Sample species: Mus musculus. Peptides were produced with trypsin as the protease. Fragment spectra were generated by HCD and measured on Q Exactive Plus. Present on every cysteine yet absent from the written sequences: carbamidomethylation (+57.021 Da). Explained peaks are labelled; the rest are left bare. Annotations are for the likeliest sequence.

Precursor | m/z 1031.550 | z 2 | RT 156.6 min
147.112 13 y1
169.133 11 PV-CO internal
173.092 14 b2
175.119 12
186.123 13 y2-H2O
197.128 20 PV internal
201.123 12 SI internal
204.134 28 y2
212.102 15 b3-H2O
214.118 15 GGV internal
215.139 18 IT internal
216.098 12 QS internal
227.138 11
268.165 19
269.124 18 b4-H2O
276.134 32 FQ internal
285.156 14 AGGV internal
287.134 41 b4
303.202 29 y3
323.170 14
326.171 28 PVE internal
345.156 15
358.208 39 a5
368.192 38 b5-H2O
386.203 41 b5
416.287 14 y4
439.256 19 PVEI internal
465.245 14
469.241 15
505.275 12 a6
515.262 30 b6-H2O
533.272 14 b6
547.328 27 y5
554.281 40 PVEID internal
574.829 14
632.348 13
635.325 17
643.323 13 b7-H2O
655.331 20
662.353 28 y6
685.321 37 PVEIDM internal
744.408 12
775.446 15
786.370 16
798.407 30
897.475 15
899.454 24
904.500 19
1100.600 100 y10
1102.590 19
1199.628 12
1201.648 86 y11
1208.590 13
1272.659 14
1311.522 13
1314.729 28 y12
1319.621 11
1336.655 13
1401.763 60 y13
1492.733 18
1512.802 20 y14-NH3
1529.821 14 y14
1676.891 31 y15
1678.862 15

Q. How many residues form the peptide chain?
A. Residues: 20.

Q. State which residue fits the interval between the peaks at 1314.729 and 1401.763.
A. The gap amounts to 87.034; the matching residue is serine (S) at residue mass 87.032.

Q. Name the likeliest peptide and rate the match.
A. TAGGVFQSITPVEIDMIVGK
Chance of being right: 99%

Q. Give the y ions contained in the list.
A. y1, y2, y3, y4, y5, y6, y10, y11, y12, y13, y14 and y15.

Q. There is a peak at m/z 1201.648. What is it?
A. The ion observed at m/z 1201.648 is y11. It represents the last 11 residues (TPVEIDMIVGK), charge 1+.

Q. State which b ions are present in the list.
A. b2, b4, b5 and b6.

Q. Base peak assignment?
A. m/z 1100.600 is y10: the last 10 residues (PVEIDMIVGK), charge 1+.